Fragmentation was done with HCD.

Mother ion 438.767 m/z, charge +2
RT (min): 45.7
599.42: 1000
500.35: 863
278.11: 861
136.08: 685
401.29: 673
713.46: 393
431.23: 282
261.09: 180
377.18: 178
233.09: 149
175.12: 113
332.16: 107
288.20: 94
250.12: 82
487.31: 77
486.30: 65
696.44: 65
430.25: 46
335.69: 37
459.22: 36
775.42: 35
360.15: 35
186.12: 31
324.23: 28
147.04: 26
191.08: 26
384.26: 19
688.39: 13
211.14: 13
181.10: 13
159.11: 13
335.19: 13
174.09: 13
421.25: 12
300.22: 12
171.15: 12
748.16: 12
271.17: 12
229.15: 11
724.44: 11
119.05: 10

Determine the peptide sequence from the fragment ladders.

A precursor at m/z 438.767 with charge 2+ means a neutral mass of 875.519 Da.

With water plus a proton (19.018) as the starting point, the y ladder from the C-terminus reads:
y1 175.12: +156.10 = R
y2 288.20: +113.08 = L/I
y3 401.29: +113.09 = L/I
y4 500.35: +99.06 = V
y5 599.42: +99.07 = V
y6 713.46: +114.04 = N
Spacing between the final y ion and MH+: 163.07 = Y

Stepping through the b ions from the N-terminus, beginning from a proton (1.007):
b2 278.11: +277.10 = possibly N + Y
b3 377.18: +99.07 = V

The spectrum matches YNVVLLR, whose calculated mass is 875.523 Da. The mass differences alone cannot distinguish L from I.

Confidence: 0.99
Assigned peaks: 136.08 imm(Y); 175.12 y1; 250.12 a2; 261.09 b2-NH3; 271.17 y2-NH3; 278.11 b2; 288.20 y2; 300.22 y5^2; 360.15 b3-NH3; 377.18 b3; 384.26 y3-NH3; 401.29 y3; 430.25 parent-NH3^2; 459.22 b4-NH3; 500.35 y4; 599.42 y5; 696.44 y6-NH3; 713.46 y6